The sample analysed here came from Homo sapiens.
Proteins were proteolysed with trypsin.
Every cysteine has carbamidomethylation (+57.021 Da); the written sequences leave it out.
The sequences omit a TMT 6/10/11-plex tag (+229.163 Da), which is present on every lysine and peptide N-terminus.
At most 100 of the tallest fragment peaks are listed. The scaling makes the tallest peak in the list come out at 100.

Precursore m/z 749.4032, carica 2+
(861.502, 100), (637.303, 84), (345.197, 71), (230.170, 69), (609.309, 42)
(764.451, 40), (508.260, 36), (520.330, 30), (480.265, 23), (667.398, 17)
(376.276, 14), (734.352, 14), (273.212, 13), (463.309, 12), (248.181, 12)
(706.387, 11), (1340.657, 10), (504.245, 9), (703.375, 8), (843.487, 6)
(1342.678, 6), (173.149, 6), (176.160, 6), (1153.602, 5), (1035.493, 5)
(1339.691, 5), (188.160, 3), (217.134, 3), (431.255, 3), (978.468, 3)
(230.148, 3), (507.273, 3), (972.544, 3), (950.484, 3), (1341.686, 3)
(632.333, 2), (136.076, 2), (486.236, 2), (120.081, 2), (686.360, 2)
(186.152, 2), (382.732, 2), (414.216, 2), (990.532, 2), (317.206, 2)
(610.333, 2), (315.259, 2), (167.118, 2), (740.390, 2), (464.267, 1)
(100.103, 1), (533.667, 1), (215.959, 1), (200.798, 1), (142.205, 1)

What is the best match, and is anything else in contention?
#1 DYEPPFGSK [0.99]

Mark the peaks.
* 120.08 = F immonium
* 136.08 = Y immonium
* 230.17 = tag ion
* 317.21 = a1
* 345.20 = b1
* 376.28 = y1
* 382.73 = y5 2+
* 431.26 = y6 2+
* 463.31 = y2
* 480.27 = a2
* 486.24 = int. PPFGS
* 508.26 = b2
* 520.33 = y3
* 609.31 = a3
* 637.30 = b3
* 667.40 = y4
* 734.35 = b4
* 740.39 = precursor-H2O 2+
* 764.45 = y5
* 843.49 = y6-H2O
* 861.50 = y6
* 950.48 = a6
* 972.54 = y7-H2O
* 978.47 = b6
* 990.53 = y7
* 1035.49 = b7
* 1153.60 = y8

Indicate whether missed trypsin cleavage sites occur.
Zero missed sites.

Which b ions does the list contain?
b1, b2, b3, b4, b6 and b7.

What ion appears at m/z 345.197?
You are looking at b1 at m/z 345.197, which corresponds to the first residue (D), charge 1+.

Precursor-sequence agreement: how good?
From the calculated m/z, 749.4031, an error of +0.1 ppm follows.